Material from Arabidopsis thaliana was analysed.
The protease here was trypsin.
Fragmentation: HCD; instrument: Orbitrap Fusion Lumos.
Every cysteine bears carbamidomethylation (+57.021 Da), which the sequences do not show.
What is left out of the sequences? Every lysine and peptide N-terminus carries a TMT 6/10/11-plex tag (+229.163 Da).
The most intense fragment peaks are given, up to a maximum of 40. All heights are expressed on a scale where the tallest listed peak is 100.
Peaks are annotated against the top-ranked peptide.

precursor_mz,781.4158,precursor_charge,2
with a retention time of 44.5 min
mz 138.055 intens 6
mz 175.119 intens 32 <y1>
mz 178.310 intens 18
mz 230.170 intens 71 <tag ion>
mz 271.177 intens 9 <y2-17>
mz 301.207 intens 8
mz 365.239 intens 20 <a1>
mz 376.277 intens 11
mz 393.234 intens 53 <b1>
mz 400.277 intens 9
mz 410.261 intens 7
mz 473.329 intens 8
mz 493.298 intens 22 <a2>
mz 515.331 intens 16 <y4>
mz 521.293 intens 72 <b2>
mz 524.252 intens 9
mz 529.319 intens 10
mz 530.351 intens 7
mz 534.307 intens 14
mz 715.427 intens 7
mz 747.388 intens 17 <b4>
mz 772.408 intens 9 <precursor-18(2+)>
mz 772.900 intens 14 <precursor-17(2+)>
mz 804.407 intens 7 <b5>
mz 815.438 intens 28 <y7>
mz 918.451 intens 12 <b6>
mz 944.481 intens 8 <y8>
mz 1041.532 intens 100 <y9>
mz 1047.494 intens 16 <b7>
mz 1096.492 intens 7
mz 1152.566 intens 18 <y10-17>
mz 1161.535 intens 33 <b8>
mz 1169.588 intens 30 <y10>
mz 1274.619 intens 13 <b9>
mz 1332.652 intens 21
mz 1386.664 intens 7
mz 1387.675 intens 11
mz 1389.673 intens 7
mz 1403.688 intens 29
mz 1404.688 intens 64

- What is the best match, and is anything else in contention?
  YQPEGNENIIR [0.99]

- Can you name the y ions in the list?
  y1, y4, y7, y8, y9 and y10.

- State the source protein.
  Probable inactive receptor kinase At3g02880 (At3g02880, Q9M8T0), residues 576 to 586; it is shared, with other genes numbering 1.

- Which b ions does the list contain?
  b1, b2, b4, b5, b6, b7, b8 and b9.